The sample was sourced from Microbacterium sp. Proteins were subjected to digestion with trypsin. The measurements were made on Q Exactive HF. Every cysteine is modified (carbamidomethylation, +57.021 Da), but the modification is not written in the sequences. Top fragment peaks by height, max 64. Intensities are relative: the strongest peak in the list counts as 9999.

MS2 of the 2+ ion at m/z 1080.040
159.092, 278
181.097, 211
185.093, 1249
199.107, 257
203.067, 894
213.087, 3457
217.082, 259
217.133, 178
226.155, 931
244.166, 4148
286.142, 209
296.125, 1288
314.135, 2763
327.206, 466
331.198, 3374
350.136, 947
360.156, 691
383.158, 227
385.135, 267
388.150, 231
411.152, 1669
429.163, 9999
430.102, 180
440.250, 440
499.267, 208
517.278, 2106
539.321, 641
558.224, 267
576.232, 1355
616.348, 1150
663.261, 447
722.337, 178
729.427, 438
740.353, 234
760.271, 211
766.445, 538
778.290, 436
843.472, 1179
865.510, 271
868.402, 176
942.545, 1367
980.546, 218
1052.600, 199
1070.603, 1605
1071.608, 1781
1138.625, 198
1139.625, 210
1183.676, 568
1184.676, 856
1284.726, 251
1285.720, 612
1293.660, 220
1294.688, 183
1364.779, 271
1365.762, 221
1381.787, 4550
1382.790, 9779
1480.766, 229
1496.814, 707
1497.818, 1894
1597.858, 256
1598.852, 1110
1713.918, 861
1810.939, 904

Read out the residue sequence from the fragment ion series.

A neutral mass of 2158.065 Da follows from the precursor at m/z 1080.040 with charge 2+.

Here is the y series, read from the C-terminus and starting from water plus a proton (19.018):
y2 244.166: +225.148 = a mass that would fit K + P
y3 331.198: +87.032 = S
y4 517.278: +186.080 = W
y5 616.348: +99.070 = V
y6 729.427: +113.079 = L/I
y7 843.472: +114.045 = N
y8 942.545: +99.073 = V
y9 1070.603: +128.058 = Q
y10 1183.676: +113.073 = L/I
y11 1284.726: +101.050 = T
y12 1381.787: +97.061 = P
y13 1496.814: +115.027 = D
y14 1597.858: +101.044 = T
Intact peptide (MH+) less the final y ion: 561.21 = an open gap

The b series goes from the N-terminus, and its starting value is a proton (1.007):
b2 203.067: +202.060 = a mass that would fit A + M, or D + S
b3 350.136: +147.069 = F
b(n) 663.261: +313.125 = an open gap
b(n) 778.290: +115.029 = D

Across the two ladders, b 350.136 to the complement of y 1597.858: 212.09 = a mass that would fit D + P

Together the steps give <202.060>F<212.09>TDPTLQVNLVWS<225.148>, with each open stretch written as its mass. Mass does not tell L from I, so L stands for either.

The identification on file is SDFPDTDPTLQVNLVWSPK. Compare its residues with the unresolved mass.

The gap of 202.060 is SD, calculated 202.059.
The gap of 212.09 is PD, calculated 212.080.
The gap of 225.148 is PK, calculated 225.148.
Peptide mass: 2158.058 Da (calculated).

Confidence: 99%
Peak labels: 429.163 -> internal PDTD, 1381.787 -> y12+, 244.166 -> y2+, 331.198 -> y3+, 314.135 -> internal PDT, 517.278 -> y4+, 1071.608 -> y9+ isotope, 1070.603 -> y9+, 942.545 -> y8+, 296.125 -> internal PDT-H2O, 843.472 -> y7+, 616.348 -> y5+, 350.136 -> b3+, 226.155 -> y2-H2O+, 203.067 -> b2+, 1496.814 -> y13+, 360.156 -> internal DFP, 539.321 -> internal PTLQV, 1183.676 -> y10+, 327.206 -> internal VNL, 663.261 -> b6+, 440.250 -> internal PTLQ, 729.427 -> y6+, 778.290 -> b7+, 159.092 -> immonium W, 1597.858 -> y14+, 1284.726 -> y11+, 760.271 -> b7-H2O+, 499.267 -> y4-H2O+, 1052.600 -> y9-H2O+